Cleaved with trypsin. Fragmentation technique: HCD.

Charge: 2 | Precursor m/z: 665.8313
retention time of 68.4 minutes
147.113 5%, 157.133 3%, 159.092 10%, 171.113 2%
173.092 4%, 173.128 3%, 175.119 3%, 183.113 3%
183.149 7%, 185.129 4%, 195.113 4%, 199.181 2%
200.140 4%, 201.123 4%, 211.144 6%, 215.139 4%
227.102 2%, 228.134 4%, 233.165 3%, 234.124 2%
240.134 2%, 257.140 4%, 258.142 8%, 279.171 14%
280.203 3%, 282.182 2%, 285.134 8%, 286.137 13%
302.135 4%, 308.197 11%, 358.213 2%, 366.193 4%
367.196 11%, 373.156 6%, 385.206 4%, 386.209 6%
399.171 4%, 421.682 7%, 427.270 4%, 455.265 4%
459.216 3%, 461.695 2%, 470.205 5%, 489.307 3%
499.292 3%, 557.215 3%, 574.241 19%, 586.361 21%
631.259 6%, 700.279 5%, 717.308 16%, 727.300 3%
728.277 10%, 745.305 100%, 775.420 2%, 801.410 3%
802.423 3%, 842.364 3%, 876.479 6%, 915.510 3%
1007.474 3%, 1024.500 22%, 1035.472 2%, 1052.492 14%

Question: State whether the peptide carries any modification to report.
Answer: Yes, the following: carbamidomethylation on C2.

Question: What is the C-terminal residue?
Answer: The residue is leucine or isoleucine (L/I).

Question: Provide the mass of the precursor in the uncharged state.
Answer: By the relation M = (m/z − 1.00728) × 2, M is 1329.648 Da.

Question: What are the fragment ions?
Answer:
y2+ +FL: 279.171
y4+ +PL: 489.307
y5+ +P: 586.361
b4+: 459.216
b5+ +D: 574.241
b6+ +G: 631.259
b7+ +N: 745.305
b7++: 373.156
b8+ +P: 842.364
b8++: 421.682
b9++ +P: 470.205
b10+ +L: 1052.492
b5-NH3+: 557.215
b7-H2O+: 727.300
b7-NH3+: 728.277
b9-NH3++: 461.695
b10-NH3+: 1035.472
a7+: 717.308
a10+: 1024.500
PL-CO internal: 183.149
PP internal: 195.113
PL internal: 211.144
PPL internal: 308.197
PLF internal: 358.213
PPLF internal: 455.265

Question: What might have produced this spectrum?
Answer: {"RC[Carbamidomethyl]AADGNPPLFL": 0.99}

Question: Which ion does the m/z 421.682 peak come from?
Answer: m/z 421.682 is labelled b8++, which refers to the first 8 residues (RCAADGNP), charge 2+.

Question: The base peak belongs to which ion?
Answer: m/z 745.305: b7+, the first 7 residues (RCAADGN), charge 1+.

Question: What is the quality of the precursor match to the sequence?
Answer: Using the theoretical m/z of 665.8323, one obtains an error of -1.4 ppm.

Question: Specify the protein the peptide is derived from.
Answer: Low-density lipoprotein receptor-related protein 2 (LRP2, F6ZGI6), residues 4052 to 4063.